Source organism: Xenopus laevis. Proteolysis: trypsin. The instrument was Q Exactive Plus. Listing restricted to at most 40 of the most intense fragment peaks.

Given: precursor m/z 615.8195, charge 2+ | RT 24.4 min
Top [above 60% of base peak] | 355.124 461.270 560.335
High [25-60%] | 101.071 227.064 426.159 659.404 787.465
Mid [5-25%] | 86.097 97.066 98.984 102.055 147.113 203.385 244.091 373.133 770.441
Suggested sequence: EDQAQVVSNLK
P(correct): 99%
Modified residues: none
Backbone bonds with an ion: 6 of 10
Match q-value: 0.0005
Observed mass: 1229.624 Da
Order not shown by the fragments: E1-Q3, S8-L10
Peak labels:
* 147.11 = y1
* 461.27 = y4
* 560.34 = y5
* 659.40 = y6
* 787.47 = y7
* 373.13 = b3
* 770.44 = y7-NH3
* 227.06 = b2-H2O
* 355.12 = b3-H2O
* 426.16 = b4-H2O
* 102.06 = a1
* 244.09 = internal-DQ
* 86.10 = imm(L/I)
* 101.07 = imm(Q)